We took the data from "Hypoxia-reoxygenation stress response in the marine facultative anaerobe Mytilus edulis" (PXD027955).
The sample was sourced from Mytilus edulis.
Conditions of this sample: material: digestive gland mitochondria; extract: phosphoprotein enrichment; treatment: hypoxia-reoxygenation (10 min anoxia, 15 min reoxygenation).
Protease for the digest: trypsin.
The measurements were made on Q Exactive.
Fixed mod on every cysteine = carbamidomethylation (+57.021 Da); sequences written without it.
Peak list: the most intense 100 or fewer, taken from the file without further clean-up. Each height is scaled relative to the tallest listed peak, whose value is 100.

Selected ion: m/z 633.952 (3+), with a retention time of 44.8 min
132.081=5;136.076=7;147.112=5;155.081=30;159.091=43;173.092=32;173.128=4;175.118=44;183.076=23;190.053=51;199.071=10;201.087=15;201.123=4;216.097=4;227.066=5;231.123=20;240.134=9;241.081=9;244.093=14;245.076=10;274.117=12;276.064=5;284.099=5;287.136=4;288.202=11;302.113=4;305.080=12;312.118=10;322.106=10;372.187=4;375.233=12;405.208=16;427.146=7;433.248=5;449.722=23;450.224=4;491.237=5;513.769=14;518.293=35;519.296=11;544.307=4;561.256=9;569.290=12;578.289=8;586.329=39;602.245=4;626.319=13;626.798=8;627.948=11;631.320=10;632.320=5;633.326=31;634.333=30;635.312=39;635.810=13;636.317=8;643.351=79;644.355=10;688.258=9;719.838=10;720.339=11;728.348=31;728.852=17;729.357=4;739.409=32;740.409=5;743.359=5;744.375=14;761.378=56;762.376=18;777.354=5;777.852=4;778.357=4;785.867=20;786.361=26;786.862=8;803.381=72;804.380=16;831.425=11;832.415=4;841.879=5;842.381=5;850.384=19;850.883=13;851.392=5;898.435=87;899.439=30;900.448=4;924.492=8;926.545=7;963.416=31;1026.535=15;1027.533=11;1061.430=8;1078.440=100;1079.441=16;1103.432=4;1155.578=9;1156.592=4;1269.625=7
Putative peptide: EAEDWNEKHQDLTER (confident, 99%)
PTMs: none
Formula: C79H118N24O31
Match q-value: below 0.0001
Order taken from the database: E1-A2, Q10-D11, T13-E14
Labelled peaks:
- 898.435: y7
- 761.378: y6
- 175.118: y1
- 159.091: Imm-W
- 518.293: y4
- 173.092: a2
- 728.348: y11²⁺
- 899.439: y7 iso1
- 183.076: b2-H2O
- 449.722: y7²⁺
- 785.867: y12²⁺
- 850.384: y13²⁺
- 762.376: y6 iso1
- 728.852: y11²⁺ iso1
- 405.208: y3
- 201.087: b2
- 1026.535: y8
- 244.093: int. NE
- 513.769: y8²⁺
- 850.883: y13²⁺ iso1
- 274.117: int. DW-CO
- 569.290: y9-H2O²⁺
- 519.296: y4 iso1
- 1027.533: y8 iso1
- 627.948: precursor-H2O³⁺
- 720.339: y11-NH3²⁺ iso1
- 719.838: y11-NH3²⁺
- 312.118: b3-H2O
- 245.076: int. ED
- 1155.578: y9
- 626.798: y10-NH3²⁺
- 578.289: y9²⁺
- 427.146: b4-H2O
- 1269.625: y10
- 842.381: y13-NH3²⁺ iso1
- 851.392: y13²⁺ iso2
- 227.066: int. ED-H2O
- 841.879: y13-NH3²⁺
- 777.354: y12-NH3²⁺
- 743.359: y6-H2O
- 777.852: y12-NH3²⁺ iso1
- 287.136: y2-NH3
- 900.448: y7 iso2
- 778.357: y12-NH3²⁺ iso2
- 1156.592: y9 iso1
- 216.097: int. NE-CO
- 450.224: y7²⁺ iso1
- 729.357: y11²⁺ iso2
- 372.187: y6-H2O²⁺
- 302.113: int. DW